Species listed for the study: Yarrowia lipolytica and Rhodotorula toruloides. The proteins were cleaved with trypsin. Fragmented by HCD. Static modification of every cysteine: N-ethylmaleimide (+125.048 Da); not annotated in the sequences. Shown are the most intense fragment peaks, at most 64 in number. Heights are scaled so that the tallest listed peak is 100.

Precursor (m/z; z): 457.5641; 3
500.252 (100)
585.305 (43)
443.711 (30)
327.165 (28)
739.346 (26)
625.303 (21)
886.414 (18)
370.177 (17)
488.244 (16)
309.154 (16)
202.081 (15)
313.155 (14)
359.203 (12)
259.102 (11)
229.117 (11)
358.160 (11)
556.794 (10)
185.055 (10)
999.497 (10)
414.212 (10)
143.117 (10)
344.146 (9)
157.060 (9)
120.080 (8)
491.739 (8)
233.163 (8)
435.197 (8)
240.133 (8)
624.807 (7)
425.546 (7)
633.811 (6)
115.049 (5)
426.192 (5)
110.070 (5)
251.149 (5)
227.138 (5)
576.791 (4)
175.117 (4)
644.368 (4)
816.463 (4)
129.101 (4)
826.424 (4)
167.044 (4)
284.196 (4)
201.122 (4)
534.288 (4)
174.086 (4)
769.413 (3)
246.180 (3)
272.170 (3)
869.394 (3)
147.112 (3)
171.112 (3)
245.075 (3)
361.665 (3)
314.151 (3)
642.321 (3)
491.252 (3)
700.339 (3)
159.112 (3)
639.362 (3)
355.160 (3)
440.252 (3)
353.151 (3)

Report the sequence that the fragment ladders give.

The neutral mass is 1369.670 Da for the 3+ precursor at m/z 457.5641.

We read the y series from the C-terminus, starting from water plus a proton (19.018):
y1 175.117: +156.099 = R
y2 272.170: +97.053 = P
y3 359.203: +87.033 = S
y4 488.244: +129.041 = E
y5 625.303: +137.059 = H
y6 739.346: +114.043 = N
y7 886.414: +147.068 = F
y8 999.497: +113.083 = L/I
MH+ - last y ion: 371.18 = a gap, left open

For the b series, read from the N-terminus and start from a proton (1.007):
b2 202.081: +201.074 = a gap (could be N + S, in either order)
b3 259.102: +57.021 = G

From b 259.102, y 999.497 and the neutral mass: 113.09 = L/I

From these steps alone: <gap 201.074>GLLFNHESPR. I and L are not distinguished.

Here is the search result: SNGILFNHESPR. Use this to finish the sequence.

SN weighs 201.075, for the gap of 201.074.
Calculated mass 1369.674 Da; observed 1369.670 Da.

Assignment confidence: 0.99
Matched peaks:
- 175.117: y1
- 272.170: y2
- 359.203: y3
- 488.244: y4
- 625.303: y5
- 313.155: y5++
- 739.346: y6
- 370.177: y6++
- 886.414: y7
- 443.711: y7++
- 999.497: y8
- 500.252: y8++
- 556.794: y9++
- 585.305: y10++
- 642.321: y11++
- 202.081: b2
- 259.102: b3
- 361.665: y6-NH3++
- 869.394: y7-NH3
- 435.197: y7-NH3++
- 491.252: y8-H2O++
- 491.739: y8-NH3++
- 576.791: y10-NH3++
- 633.811: y11-NH3++
- 185.055: b2-NH3
- 355.160: b4-NH3
- 174.086: a2
- 143.117: internal GI-CO
- 171.112: internal GI
- 284.196: internal GIL
- 110.070: immonium H
- 120.080: immonium F